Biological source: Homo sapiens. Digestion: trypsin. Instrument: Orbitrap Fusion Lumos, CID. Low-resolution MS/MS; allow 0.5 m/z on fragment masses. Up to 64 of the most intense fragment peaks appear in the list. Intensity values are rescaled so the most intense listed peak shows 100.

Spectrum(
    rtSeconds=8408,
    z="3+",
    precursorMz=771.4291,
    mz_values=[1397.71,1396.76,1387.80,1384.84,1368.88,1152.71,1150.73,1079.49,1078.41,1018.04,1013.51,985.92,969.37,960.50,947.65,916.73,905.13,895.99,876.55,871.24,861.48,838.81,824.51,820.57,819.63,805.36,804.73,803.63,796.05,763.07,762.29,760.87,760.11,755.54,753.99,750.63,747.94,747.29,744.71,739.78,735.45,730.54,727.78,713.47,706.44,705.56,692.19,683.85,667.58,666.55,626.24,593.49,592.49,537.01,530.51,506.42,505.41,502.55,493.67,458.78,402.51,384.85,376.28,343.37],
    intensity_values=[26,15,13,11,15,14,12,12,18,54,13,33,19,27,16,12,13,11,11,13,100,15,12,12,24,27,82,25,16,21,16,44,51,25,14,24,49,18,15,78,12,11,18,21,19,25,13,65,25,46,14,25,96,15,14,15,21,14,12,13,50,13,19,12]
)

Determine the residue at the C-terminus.
K (lysine).

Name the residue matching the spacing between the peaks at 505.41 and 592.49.
Measured gap 87.08 versus residue mass 87.03: a match to serine (S).

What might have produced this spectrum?
(tmt)-IPLLHISSC(cam)DQNISEK(tmt), 99%

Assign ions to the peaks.
mz,ion
592.49,y3
804.73,b12^2
683.85,b10^2
402.51,b5^2
666.55,b4
985.92,y15^2
803.63,b5
593.49,y3 iso1
755.54,y11^2
705.56,y4
667.58,b4 iso1
819.63,y5
505.41,y2
969.37,b15^2
376.28,y1
947.65,y6
537.01,b8-H2O^2
1396.76,y10
502.55,b7^2
626.24,b9^2
916.73,b6
343.37,b1
820.57,y5 iso1